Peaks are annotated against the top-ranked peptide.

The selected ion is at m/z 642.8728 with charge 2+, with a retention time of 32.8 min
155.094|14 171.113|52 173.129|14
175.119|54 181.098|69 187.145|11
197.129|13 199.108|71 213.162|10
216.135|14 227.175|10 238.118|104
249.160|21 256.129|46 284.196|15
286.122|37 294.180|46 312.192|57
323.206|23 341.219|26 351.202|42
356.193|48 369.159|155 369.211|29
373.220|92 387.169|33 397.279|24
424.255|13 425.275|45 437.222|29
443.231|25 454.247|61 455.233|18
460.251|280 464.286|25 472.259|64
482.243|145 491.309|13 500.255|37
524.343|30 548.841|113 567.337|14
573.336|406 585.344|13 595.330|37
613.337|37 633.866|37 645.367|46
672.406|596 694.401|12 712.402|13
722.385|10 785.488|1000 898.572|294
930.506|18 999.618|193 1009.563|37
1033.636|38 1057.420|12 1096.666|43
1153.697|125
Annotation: 785.488 is y7, 672.406 is y6, 573.336 is y5, 898.572 is y8, 460.251 is y4, 999.618 is y9, 369.159 is b4-H2O, 482.243 is b5-H2O, 1153.697 is y11, 548.841 is y10++, 238.118 is int GPT-H2O, 373.220 is y3, 199.108 is int PT, 181.098 is int PT-H2O, 472.259 is a5, 312.192 is int PTI, 175.119 is y1, 171.113 is int PT-CO, 356.193 is y3-NH3, 256.129 is int GPT, 294.180 is int PTI-H2O, 425.275 is int PTIL, 1096.666 is y10, 500.255 is b5, 613.337 is b6, 633.866 is precursor-H2O++, 286.122 is b3, 595.330 is b6-H2O, 387.169 is b4, 524.343 is int PTILV, 369.211 is int GPTI, 585.344 is a6, 491.309 is y9-H2O++, 712.402 is b7, 694.401 is b7-H2O, 227.175 is int IL, 213.162 is int LV
Peptide: MGPTILVLSPTR
Probability: 0.99
Theoretical neutral mass: 1283.7271 Da; Mass error: +3.0 ppm; Intensity explained: 89%; Bonds covered: 10 of 11; Neutral mass: 1283.731 Da; Residues the ladder does not order: P10-T11

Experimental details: The sample was taken from Arabidopsis thaliana. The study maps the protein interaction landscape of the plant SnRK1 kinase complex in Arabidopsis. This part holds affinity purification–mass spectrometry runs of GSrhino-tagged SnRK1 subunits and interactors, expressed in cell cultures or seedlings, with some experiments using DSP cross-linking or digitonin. The digestion used trypsin.